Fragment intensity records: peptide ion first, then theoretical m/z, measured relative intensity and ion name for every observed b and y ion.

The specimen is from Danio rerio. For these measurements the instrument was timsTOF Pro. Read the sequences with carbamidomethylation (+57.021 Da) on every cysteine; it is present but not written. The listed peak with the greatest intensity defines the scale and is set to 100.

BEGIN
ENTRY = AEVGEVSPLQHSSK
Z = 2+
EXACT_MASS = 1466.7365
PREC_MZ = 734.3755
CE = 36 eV
M/Z;INTENSITY;Annotation
300.155;19;b3
321.177;25;y3
357.177;34;b4
458.236;65;y4
486.219;42;b5
585.288;9;b6
586.294;31;y5
672.320;40;b7
699.378;3;y6
769.373;3;b8
796.431;100;y7
882.457;7;b9
883.463;67;y8
982.532;40;y9
1010.515;18;b10
1111.574;3;y10
1147.574;11;b11
1168.596;19;y11
1267.664;3;y12
END

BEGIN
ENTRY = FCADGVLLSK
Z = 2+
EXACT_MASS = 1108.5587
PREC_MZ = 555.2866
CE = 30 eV
M/Z;INTENSITY;Annotation
234.145;59;y2
308.106;100;b2
347.229;98;y3
379.143;44;b3
460.313;64;y4
494.170;30;b4
559.381;33;y5
616.403;89;y6
650.260;30;b6
731.430;69;y7
763.344;54;b7
802.467;91;y8
962.498;64;y9
963.460;26;b9
END

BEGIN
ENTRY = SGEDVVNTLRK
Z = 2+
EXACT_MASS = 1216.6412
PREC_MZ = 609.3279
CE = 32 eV
M/Z;INTENSITY;Annotation
274.103;70;b3
303.214;55;y2
389.130;73;b4
416.298;50;y3
488.199;50;b5
517.346;37;y4
587.267;43;b6
631.389;84;y5
730.457;100;y6
829.525;9;y7
944.552;36;y8
1071.543;11;b10
1073.595;19;y9
END

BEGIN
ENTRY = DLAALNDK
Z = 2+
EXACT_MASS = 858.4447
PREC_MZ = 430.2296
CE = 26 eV
M/Z;INTENSITY;Annotation
229.118;8;b2
262.140;59;y2
300.155;50;b3
371.193;46;b4
376.183;88;y3
489.267;82;y4
560.304;100;y5
631.341;58;y6
744.425;48;y7
END

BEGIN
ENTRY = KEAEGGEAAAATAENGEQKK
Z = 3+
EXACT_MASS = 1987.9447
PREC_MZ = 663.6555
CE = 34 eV
M/Z;INTENSITY;Annotation
258.145;35;b2
275.208;44;y2
286.637;43;b6^2
329.182;42;b3
351.159;71;b7^2
386.677;55;b8^2
403.266;46;y3
416.712;35;y7^2
422.196;43;b9^2
452.230;78;y8^2
457.714;63;b10^2
458.225;34;b4
493.233;52;b11^2
502.754;75;y9^2
515.246;22;b5
532.309;34;y4
538.273;45;y10^2
543.757;44;b12^2
572.267;42;b6
573.791;31;y11^2
589.330;8;y5
609.310;41;y12^2
701.310;10;b7
703.373;100;y6
729.329;35;b16^2
766.371;39;y16^2
772.347;82;b8
832.416;21;y7
843.384;74;b9
866.411;36;y18^2
903.453;70;y8
914.421;56;b10
921.927;18;b19^2
930.932;22;y19^2
985.458;37;b11
1004.501;28;y9
1075.538;16;y10
1146.575;18;y11
END

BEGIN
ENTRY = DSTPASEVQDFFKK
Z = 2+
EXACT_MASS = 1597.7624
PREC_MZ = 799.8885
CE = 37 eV
M/Z;INTENSITY;Annotation
401.167;68;b4
472.204;37;b5
559.236;39;b6
569.345;12;y4
684.372;47;y5
688.278;53;b7
812.430;20;y6
911.499;38;y7
1040.541;100;y8
1127.573;20;y9
1295.663;11;y11
1324.569;27;b12
END

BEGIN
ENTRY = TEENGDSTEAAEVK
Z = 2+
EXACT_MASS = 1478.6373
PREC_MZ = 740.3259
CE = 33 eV
M/Z;INTENSITY;Annotation
231.098;12;b2
360.140;100;b3
375.224;80;y3
446.261;55;y4
474.183;59;b4
517.298;73;y5
531.205;14;b5
646.231;15;b6
646.341;62;y6
733.263;50;b7
747.388;28;y7
834.420;74;y8
949.447;12;y9
963.354;27;b9
1006.469;59;y10
1034.391;28;b10
1120.512;31;y11
1249.554;45;y12
END

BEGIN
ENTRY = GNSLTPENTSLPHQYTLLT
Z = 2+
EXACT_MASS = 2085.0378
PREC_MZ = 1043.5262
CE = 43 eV
M/Z;INTENSITY;Annotation
233.150;80;y2
259.104;53;b3
372.188;85;b4
447.281;100;y4
473.235;58;b5
570.288;35;b6
610.345;35;y5
699.331;65;b7
738.403;15;y6
813.374;23;b8
914.421;47;b9
972.515;72;y8
1001.453;22;b10
1085.599;22;y9
1114.537;82;b11
1172.631;72;y10
1273.679;58;y11
1348.649;37;b13
1613.817;17;y14
END